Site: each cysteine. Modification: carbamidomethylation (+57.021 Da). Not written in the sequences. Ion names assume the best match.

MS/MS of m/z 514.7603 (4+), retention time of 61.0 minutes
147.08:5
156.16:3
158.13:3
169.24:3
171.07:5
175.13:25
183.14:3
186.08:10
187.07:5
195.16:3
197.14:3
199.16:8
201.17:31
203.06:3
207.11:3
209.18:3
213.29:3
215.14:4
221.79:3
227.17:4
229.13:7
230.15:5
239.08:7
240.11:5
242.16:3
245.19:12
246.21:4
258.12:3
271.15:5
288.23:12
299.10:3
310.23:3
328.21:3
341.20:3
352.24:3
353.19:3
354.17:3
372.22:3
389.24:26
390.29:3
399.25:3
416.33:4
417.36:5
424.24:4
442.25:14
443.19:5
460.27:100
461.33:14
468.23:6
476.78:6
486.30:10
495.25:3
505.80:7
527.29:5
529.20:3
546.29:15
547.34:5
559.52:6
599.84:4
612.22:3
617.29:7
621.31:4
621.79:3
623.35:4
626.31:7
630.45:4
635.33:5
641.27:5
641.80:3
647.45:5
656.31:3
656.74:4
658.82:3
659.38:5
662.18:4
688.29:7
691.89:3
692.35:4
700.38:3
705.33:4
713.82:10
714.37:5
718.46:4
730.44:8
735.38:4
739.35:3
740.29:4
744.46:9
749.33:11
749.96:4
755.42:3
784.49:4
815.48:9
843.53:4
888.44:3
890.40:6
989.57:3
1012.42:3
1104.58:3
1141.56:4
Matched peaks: 175.13 = y1 +R | 288.23 = y2 +I | 389.24 = y3 +T | 460.27 = y4 +A | 630.45 = y6 +AV | 744.46 = y7 +N | 815.48 = y8 +A | 476.78 = y9 2+ +H | 229.13 = b2 +DL | 486.30 = b4 +KE | 688.29 = b6 +SD | 890.40 = b8 +SD | 1104.58 = b10 +LT | 713.82 = b13 2+ +HAN | 749.33 = b14 2+ +A | 158.13 = y1-NH3 | 442.25 = y4-H2O | 201.17 = a2 | 390.29 = y3 isotope | 443.19 = y4-H2O isotope | 461.33 = y4 isotope
Best candidate: DLKESDSDLTHANAVATIR
Chance of being right: 0.99
Not ruled out: none in contention
Modifications: none
Theoretical neutral mass: 2055.0233 Da
Precursor mass error: -5.4 ppm
Explained intensity: 48%
Backbone bonds with an ion: 13 of 18
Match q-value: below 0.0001
Protein: Acetyl-CoA carboxylase (AB1Y20_014521, A0AB34IBJ9)
Order not fixed by the main ion series: D1-L2, K3-E4, S5-D6, S7-D8, L9-T10

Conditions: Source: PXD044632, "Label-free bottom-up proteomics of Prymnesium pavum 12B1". Material from Prymnesium parvum was analysed. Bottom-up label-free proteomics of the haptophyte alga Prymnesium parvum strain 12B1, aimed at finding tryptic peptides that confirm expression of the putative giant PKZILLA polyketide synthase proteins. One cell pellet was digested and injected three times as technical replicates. Sample details: strain: 12B1; material: lyophilized cell pellet; extract: tryptic peptides (urea/SDS lysate). Proteolysis was carried out with trypsin. These are HCD spectra acquired on Orbitrap Fusion. Fragments were measured at unit resolution, so match them within 0.5 m/z.